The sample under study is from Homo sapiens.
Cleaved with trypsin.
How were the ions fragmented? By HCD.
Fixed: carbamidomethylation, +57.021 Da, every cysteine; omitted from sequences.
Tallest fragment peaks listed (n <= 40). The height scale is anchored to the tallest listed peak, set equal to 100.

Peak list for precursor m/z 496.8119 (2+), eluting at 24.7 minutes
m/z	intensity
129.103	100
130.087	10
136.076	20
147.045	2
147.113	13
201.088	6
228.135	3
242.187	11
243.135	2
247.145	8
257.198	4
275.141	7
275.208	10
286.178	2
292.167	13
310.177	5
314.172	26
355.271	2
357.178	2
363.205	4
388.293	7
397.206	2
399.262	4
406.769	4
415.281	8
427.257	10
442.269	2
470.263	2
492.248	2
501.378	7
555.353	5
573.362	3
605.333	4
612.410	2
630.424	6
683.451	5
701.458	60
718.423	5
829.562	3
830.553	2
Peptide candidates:
* YKAEILKK (confidence 99%)
Modifications: none; Elemental formula: C47H81N11O12; Calculated mass: 991.6066 Da; Precursor error: +2.6 ppm; Species: Homo sapiens; Measured neutral mass: 991.609 Da
Labelled peaks: 129.10 = y_1-H2O+ | 130.09 = y_1-NH3+ | 136.08 = imm. Y | 147.11 = y_1+ | 201.09 = int AE | 242.19 = int LK | 243.14 = int EI | 257.20 = y_2-H2O+ | 275.14 = b_2-NH3+ | 275.21 = y_2+ | 292.17 = b_2+ | 314.17 = int AEI | 355.27 = int ILK | 363.21 = b_3+ | 388.29 = y_3+ | 406.77 = y_7-NH3++ | 415.28 = y_7++ | 427.26 = int AEIL | 442.27 = int KAEI | 492.25 = b_4+ | 501.38 = y_4+ | 605.33 = b_5+ | 612.41 = y_5-H2O+ | 630.42 = y_5+ | 683.45 = y_6-H2O+ | 701.46 = y_6+ | 718.42 = b_6+ | 829.56 = y_7+